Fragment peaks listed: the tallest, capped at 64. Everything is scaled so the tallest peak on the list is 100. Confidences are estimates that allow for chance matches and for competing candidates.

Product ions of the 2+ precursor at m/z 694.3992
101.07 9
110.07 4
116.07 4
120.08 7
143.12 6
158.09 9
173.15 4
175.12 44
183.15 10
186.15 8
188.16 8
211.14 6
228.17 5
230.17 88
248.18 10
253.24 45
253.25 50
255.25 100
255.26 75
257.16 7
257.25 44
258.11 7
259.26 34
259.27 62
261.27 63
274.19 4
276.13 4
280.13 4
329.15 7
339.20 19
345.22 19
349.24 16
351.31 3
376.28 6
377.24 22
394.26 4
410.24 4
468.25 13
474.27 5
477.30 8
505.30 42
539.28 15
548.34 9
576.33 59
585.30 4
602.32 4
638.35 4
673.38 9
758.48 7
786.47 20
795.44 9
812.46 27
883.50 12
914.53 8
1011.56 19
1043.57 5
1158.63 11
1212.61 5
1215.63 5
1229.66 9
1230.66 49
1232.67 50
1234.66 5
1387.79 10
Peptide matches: {"(+229.16)-FQAPLQEAVR": "99%"}
Mass error: +1.2 ppm
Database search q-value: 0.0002
Residues the ladder does not order: none
Ions assigned: [(175.12, "y1+"), (274.19, "y2+"), (345.22, "y3+"), (474.27, "y4+"), (602.32, "y5+"), (812.46, "y7+"), (883.50, "y8+"), (1011.56, "y9+"), (377.24, "b1+"), (505.30, "b2+"), (576.33, "b3+"), (673.38, "b4+"), (786.47, "b5+"), (914.53, "b6+"), (1043.57, "b7+"), (158.09, "y1-NH3+"), (257.16, "y2-NH3+"), (585.30, "y5-NH3+"), (795.44, "y7-NH3+"), (349.24, "a1+"), (477.30, "a2+"), (548.34, "a3+"), (758.48, "a5+"), (1387.79, "p+"), (329.15, "internal-QEA"), (339.20, "internal-PLQ"), (410.24, "internal-QAPL"), (468.25, "internal-PLQE"), (539.28, "internal-PLQEA"), (638.35, "internal-PLQEAV"), (101.07, "Q immonium"), (120.08, "F immonium"), (230.17, "whole tag")]

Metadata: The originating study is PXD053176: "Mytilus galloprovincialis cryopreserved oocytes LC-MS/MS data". organism=Mytilus galloprovincialis. Sample conditions: material: oocytes; multiplexed conditions: seawater control, DMSO 1.5 M, ethylene glycol 1.5 M, each cryoprotectant with flash freezing or monitored slow freezing; fraction: 5. Enzymatic digestion was performed using trypsin. The mass spectrometer used for acquisition was LTQ Orbitrap Elite.